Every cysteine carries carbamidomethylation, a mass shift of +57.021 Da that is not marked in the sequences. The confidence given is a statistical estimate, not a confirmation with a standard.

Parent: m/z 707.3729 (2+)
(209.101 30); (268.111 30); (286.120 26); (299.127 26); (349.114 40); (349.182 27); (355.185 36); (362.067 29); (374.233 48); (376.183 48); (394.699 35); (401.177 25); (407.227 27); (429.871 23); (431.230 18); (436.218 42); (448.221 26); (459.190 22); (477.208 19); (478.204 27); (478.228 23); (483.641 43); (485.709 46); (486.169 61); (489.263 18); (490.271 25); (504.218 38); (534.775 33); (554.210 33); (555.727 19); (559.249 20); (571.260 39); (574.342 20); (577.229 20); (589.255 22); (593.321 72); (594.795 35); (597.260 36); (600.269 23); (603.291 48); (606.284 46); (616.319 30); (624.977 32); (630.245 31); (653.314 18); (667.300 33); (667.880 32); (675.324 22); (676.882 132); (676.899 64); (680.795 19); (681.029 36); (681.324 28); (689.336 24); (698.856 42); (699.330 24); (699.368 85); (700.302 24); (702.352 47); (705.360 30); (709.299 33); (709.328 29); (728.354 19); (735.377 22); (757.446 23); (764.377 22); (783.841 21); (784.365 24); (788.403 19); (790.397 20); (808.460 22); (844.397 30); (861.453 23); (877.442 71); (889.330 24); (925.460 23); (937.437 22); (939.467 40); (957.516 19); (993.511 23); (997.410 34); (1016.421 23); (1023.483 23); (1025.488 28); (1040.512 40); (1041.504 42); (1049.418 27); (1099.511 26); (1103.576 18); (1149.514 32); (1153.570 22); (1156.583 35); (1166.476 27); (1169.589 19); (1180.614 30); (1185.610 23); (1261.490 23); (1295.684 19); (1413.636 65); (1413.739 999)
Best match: KEGYQVTAYLNK
Match confidence: 0.90
Modified residues: none
Calculated mass: 1412.7300 Da
Mass error: +0.9 ppm
Peak identities:
374.233 → y3
394.699 → b7-H2O^2
478.228 → b4
589.255 → b5-NH3
606.284 → b5
698.856 → prec-NH3^2
705.360 → b6
788.403 → b7-H2O
808.460 → y7
877.442 → b8
1023.483 → b9-NH3
1040.512 → b9
1153.570 → b10
1156.583 → y10
1413.739 → prec

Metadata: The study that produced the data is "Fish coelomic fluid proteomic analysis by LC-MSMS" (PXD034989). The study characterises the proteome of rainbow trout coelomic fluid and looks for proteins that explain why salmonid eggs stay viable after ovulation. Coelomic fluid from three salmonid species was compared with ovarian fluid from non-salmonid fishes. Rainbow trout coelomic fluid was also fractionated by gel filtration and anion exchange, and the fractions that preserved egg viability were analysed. Digest: trypsin. The data come from timsTOF Pro.